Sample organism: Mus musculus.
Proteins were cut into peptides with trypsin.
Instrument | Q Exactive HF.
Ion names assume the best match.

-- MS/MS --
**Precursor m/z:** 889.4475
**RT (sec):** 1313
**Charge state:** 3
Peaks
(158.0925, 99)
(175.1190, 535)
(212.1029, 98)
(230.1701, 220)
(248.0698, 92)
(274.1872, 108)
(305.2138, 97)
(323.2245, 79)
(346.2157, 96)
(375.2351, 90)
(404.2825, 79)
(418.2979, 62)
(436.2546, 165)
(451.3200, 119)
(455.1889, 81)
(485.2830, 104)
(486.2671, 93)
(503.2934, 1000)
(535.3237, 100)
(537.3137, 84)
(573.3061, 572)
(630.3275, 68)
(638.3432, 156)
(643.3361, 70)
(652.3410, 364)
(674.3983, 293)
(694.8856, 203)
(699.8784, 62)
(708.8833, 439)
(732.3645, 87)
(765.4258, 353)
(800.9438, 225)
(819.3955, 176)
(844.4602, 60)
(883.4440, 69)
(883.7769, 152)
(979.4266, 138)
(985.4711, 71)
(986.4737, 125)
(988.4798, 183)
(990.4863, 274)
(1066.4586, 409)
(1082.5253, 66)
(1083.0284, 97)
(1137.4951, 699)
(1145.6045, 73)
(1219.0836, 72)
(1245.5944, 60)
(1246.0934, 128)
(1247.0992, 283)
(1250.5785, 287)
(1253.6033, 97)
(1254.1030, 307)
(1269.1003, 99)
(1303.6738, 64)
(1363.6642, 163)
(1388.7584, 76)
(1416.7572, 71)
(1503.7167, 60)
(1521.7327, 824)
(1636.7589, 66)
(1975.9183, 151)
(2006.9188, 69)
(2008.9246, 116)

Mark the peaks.
175.1190: y1 +R, 274.1872: y2 +V, 375.2351: y3 +T, 503.2934: y4 +Q, 732.3645: y6 +ND, 819.3955: y7 +S, 979.4266: y8 +C[+57.0215], 1066.4586: y9 +S, 1137.4951: y10 +A, 1250.5785: y11 +I, 1363.6642: y12 +L, 1521.7327: y14 +GT, 1636.7589: y15 +D, 1975.9183: y18 +PNQ, 436.2546: b1 +[+304.2071]-M, 535.3237: b2 +V, 346.2157: b3(2+) +R, 1145.6045: b7, 573.3061: b7(2+), 1303.6738: b9 +GT, 652.3410: b9(2+), 1416.7572: b10 +L, 708.8833: b10(2+), 765.4258: b11(2+) +I, 800.9438: b12(2+) +A, 844.4602: b13(2+) +S, 1082.5253: b17(2+), 158.0925: y1-17, 485.2830: y4-18, 486.2671: y4-17, 1503.7167: y14-18, 674.3983: b3-17, 643.3361: b9-18(2+), 699.8784: b10-18(2+), 1388.7584: a10, 883.4440: precursor-18(3+), 883.7769: precursor-17(3+), 212.1029: PN internal, 248.0698: SC[+57.0215] internal, 455.1889: PNQD internal, 305.2138: intact tag, 1083.0284: b17(2+) iso1

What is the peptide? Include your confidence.
[+304.2071]-MVRPNQDGTLIASC[+57.0215]SNDQTVR
Reliability: 0.99
Also possible: nothing close

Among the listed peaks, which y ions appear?
y1, y2, y3, y4, y6, y7, y8, y9, y10, y11, y12, y14, y15 and y18.